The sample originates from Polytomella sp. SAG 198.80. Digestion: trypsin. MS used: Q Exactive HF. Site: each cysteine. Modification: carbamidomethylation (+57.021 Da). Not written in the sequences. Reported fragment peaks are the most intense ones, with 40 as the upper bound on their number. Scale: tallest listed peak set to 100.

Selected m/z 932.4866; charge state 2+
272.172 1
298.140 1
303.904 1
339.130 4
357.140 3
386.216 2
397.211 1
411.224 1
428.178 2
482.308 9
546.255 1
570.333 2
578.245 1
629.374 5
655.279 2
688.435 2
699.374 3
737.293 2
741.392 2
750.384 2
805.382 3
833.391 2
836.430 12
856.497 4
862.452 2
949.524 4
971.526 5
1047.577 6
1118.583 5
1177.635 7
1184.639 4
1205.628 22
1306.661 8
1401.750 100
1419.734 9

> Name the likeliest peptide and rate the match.
FPEALEDLLHELAPNR
Confidence: 99%
Alternatives: nothing close

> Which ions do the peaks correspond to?
mz,ion
298.14,int(PEA)
386.22,y3
411.22,int(PEAL)
570.33,y5
699.37,y6
836.43,y7
949.52,y8
1177.64,y10
1306.66,y11
1401.75,y12-H2O
1419.73,y12

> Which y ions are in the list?
y3, y5, y6, y7, y8, y10, y11 and y12.